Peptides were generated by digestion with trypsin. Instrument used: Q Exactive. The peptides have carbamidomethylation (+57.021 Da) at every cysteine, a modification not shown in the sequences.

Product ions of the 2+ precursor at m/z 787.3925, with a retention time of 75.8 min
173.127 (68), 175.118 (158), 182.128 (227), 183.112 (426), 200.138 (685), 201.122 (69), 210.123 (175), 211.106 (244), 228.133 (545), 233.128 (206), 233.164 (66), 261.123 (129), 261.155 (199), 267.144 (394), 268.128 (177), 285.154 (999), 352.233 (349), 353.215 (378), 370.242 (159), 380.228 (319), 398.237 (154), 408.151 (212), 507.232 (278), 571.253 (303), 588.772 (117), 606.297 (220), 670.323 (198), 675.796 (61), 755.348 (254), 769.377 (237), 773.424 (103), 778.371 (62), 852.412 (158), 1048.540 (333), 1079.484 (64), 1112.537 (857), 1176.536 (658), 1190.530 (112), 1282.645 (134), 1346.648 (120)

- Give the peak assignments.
  261.155 -> y2 +NK, 571.253 -> y4 +YM(ox), 670.323 -> y5 +V, 1079.484 -> y8 +YM(ox)V, 1176.536 -> y9 +P, 588.772 -> y9(2+), 1346.648 -> y11 +GI, 228.133 -> b2 +QV, 285.154 -> b3 +G, 398.237 -> b4 +I, 1112.537 -> y9-CH4SO, 1282.645 -> y11-CH4SO, 210.123 -> b2-H2O, 211.106 -> b2-NH3, 267.144 -> b3-H2O, 268.128 -> b3-NH3, 380.228 -> b4-H2O, 200.138 -> a2, 370.242 -> a4, 233.128 -> int. PY-CO, 261.123 -> int. PY, 606.297 -> int. PYM(ox)VV

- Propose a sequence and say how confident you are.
  QVGIPYM(ox)VVYM(ox)NK
Estimated confidence: 99%

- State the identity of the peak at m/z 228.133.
  m/z 228.133 corresponds to b2, i.e. the first 2 residues (QV), charge 1+.

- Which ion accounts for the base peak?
  What appears at m/z 285.154 is b3, namely the first 3 residues (QVG), charge 1+.

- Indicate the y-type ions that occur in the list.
  y2, y4, y5, y8, y9 and y11.